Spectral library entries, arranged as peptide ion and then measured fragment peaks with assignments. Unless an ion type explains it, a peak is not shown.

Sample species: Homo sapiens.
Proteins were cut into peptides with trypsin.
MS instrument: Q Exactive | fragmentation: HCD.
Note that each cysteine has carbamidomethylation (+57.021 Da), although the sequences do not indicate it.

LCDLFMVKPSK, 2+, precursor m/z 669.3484
[120.080, 48] (imm(F));
[129.102, 100] (y1-18);
[130.086, 11] (y1-17);
[133.043, 17] (imm(C(cam)));
[147.112, 19] (y1);
[201.123, 13] (int. DL-28);
[228.170, 15] (int. VK);
[229.118, 20] (int. DL);
[234.144, 25] (y2);
[246.126, 16] (a2);
[251.120, 12] (int. FM-28);
[261.159, 15] (int. LF);
[274.121, 33] (b2);
[276.064, 49] (int. CD);
[279.115, 19] (int. FM);
[313.186, 10] (y3-18);
[331.197, 74] (y3);
[376.186, 29] (int. DLF);
[389.147, 77] (b3);
[459.292, 39] (y4);
[507.225, 12] (int. DLFM);
[612.806, 10] (y10^2+);
[689.400, 24] (y6);
[836.470, 34] (y7);
[879.411, 10] (b7);
[949.555, 13] (y8);
[1064.576, 27] (y9)
Probability correct: 0.99

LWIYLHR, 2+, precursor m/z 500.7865
[110.071, 42] (imm(H));
[112.087, 4] (imm(R-17));
[136.075, 14] (imm(Y));
[158.094, 6] (y1-17);
[159.091, 34] (imm(W));
[175.118, 41] (y1);
[249.159, 7] (int. IY-28);
[251.149, 6] (int. LH);
[272.175, 54] (a2);
[277.152, 6] (int. IY);
[295.150, 14] (y2-17);
[300.170, 57] (b2);
[312.177, 11] (y2);
[351.208, 4] (y5^2+);
[408.233, 4] (y3-17);
[413.253, 6] (b3);
[425.260, 15] (y3);
[435.733, 5] (y6-17^2+);
[444.247, 10] (y6^2+);
[571.298, 4] (y4-17);
[588.323, 57] (y4);
[684.381, 5] (y5-17);
[701.407, 100] (y5);
[887.486, 14] (y6)
Probability correct: 0.99

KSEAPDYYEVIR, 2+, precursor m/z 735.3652
[136.075, 19] (imm(Y));
[175.118, 37] (y1);
[189.086, 6] (int. SE-28);
[198.123, 10] (b2-18);
[199.107, 8] (b2-17);
[213.086, 30] (int. PD);
[216.133, 16] (b2);
[217.081, 14] (int. SE);
[284.122, 7] (int. APD);
[288.117, 10] (int. SEA);
[288.202, 7] (y2);
[345.177, 9] (b3);
[376.147, 18] (int. PDY);
[387.270, 15] (y3);
[388.218, 7] (a4);
[398.202, 7] (b4-18);
[416.213, 16] (b4);
[516.309, 6] (y4);
[527.761, 12] (y8^2+);
[668.250, 6] (int. PDYYE);
[679.374, 13] (y5);
[726.360, 9] (p-18^2+);
[726.851, 13] (p-17^2+);
[842.440, 46] (y6);
[957.467, 10] (y7);
[1054.515, 100] (y8);
[1125.547, 34] (y9);
[1254.606, 26] (y10);
[1341.626, 49] (y11)
Probability correct: 0.99

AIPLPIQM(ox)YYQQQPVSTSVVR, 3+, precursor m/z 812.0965
[136.075, 33] (imm(Y));
[157.133, 19] (a2);
[175.118, 12] (y1);
[183.149, 24] (int. IP-28);
[185.128, 7] (b2);
[189.086, 6] (int. ST);
[211.144, 20] (int. IP);
[257.124, 9] (int. QQ);
[282.181, 12] (b3);
[339.203, 8] (int. PIQ);
[395.265, 11] (b4);
[422.746, 18] (y8^2+);
[561.334, 6] (y5);
[648.366, 19] (y6);
[696.373, 5] (int. PLPIQM(ox));
[747.436, 7] (y7);
[844.486, 100] (y8);
[972.548, 13] (y9);
[1020.512, 6] (y17^2+);
[1100.601, 5] (y10);
[1206.620, 5] (b10);
[1334.675, 5] (b11)
Probability correct: 0.99